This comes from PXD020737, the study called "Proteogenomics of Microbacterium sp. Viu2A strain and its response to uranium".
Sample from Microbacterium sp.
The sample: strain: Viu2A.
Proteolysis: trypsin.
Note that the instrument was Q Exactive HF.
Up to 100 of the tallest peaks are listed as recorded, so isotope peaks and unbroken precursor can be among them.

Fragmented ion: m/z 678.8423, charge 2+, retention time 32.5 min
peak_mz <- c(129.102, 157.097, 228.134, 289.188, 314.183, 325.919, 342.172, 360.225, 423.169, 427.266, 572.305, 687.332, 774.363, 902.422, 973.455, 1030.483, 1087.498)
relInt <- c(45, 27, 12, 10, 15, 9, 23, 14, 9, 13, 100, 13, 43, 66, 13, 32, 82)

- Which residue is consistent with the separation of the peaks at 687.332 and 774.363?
  With a residue mass of 87.032, serine (S) matches the gap of 87.031.

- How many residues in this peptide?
  Peptide length = 16 residues.

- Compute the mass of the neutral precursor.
  Computed: 1355.670 Da. Method: (m/z − 1.00728) × 2.

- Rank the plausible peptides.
  GVIGGAGASDPDAAAK
How sure: 99%

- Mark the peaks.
  * 572.305 = y6
* 1087.498 = y13
* 902.422 = y10
* 129.102 = a2
* 774.363 = y8
* 1030.483 = y12
* 157.097 = b2
* 360.225 = y4
* 973.455 = y11
* 687.332 = y7
* 228.134 = internal IGG
* 289.188 = y3

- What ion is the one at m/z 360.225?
  The peak at m/z 360.225 comes from y4, that is, the last 4 residues (AAAK), charge 1+.

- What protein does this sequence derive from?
  DUF3710 domain-containing protein (F6W70_08860, A0AAD3X549, Microbacterium maritypicum), residues 146 to 161; number of other genes with the same peptide: 2.

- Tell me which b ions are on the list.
  b2.